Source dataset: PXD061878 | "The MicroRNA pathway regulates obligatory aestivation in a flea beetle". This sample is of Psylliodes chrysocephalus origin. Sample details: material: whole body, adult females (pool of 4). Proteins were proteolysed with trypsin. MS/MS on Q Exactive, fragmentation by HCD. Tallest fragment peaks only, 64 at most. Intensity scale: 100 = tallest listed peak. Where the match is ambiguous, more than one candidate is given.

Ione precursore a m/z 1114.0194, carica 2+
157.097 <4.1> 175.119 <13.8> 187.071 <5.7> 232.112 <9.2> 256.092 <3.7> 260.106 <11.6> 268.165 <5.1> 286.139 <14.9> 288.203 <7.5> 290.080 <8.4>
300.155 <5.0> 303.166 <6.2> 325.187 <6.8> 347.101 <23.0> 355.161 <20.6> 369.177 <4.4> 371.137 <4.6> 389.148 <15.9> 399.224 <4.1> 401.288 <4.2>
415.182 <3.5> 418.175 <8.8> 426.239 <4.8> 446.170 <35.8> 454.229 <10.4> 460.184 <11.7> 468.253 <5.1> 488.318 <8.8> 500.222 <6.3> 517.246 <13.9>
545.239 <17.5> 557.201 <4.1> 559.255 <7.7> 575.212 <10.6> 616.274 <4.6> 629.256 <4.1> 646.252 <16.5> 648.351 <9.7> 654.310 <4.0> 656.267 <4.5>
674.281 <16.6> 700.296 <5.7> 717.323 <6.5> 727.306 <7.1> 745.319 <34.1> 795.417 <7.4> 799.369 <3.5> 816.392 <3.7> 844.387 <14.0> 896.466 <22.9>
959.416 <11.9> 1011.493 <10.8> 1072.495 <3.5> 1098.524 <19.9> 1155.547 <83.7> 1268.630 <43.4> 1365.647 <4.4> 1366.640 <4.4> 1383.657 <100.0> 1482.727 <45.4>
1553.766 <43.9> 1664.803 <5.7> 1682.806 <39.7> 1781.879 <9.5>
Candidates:
1) VGEC[Carbamidomethyl]VEAVDLGSDTFC[Carbamidomethyl]SLIR - secure
Formula: C93H151N25O34S2; Precursor mass error: -2.4 ppm; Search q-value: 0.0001; Source protein: Uncharacterized protein (PSYICH_LOCUS2983, A0A9P0CMK9); Protein positions: 75-94; Neutral mass: 2226.024 Da; Order taken from the database: V1-G2
Assignments: 157.097 (b2); 175.119 (y1); 187.071 (internal GE); 232.112 (internal C[Carbamidomethyl]V-CO); 260.106 (internal C[Carbamidomethyl]V); 286.139 (b3); 288.203 (y2); 290.080 (internal EC[Carbamidomethyl]); 300.155 (internal VEA); 347.101 (internal GEC[Carbamidomethyl]); 371.137 (internal EC[Carbamidomethyl]V-H2O); 389.148 (internal EC[Carbamidomethyl]V); 399.224 (internal VEAV); 401.288 (y3); 415.182 (internal EAVD); 418.175 (a4); 446.170 (b4); 460.184 (internal C[Carbamidomethyl]VEA); 488.318 (y4); 517.246 (a5); 545.239 (b5); 648.351 (y5); 656.267 (b6-H2O); 674.281 (b6); 717.323 (a7); 727.306 (b7-H2O); 745.319 (b7); 795.417 (y6); 816.392 (a8); 844.387 (b8); 896.466 (y7); 959.416 (b9); 1011.493 (y8); 1072.495 (b10); 1098.524 (y9); 1155.547 (y10); 1268.630 (y11); 1365.647 (y12-H2O); 1366.640 (y12-NH3); 1383.657 (y12); 1482.727 (y13); 1553.766 (y14); 1664.803 (y15-H2O); 1682.806 (y15); 1781.879 (y16)